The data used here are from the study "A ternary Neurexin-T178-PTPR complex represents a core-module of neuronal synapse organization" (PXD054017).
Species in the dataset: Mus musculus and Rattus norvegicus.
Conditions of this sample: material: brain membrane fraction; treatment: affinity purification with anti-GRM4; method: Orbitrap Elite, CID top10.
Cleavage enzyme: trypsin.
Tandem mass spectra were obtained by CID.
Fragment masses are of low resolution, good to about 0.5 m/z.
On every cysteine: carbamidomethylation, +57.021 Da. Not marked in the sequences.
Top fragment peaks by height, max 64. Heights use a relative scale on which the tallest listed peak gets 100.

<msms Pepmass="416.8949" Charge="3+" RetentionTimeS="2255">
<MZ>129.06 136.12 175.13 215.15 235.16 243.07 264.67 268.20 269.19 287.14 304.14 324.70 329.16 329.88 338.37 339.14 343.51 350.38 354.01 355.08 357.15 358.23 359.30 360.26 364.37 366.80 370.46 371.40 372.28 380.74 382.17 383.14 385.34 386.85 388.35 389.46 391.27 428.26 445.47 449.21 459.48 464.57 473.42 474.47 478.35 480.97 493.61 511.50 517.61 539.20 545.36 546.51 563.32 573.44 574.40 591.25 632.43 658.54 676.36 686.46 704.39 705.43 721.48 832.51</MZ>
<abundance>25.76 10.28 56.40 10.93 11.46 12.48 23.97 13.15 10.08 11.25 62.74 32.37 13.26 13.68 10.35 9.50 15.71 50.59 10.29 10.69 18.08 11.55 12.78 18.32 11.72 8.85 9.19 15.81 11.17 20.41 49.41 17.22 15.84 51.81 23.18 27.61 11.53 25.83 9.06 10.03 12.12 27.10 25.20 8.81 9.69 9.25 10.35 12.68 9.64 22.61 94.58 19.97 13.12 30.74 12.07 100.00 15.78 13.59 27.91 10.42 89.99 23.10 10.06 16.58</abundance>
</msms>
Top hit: unassigned
Observed mass: 1247.663 Da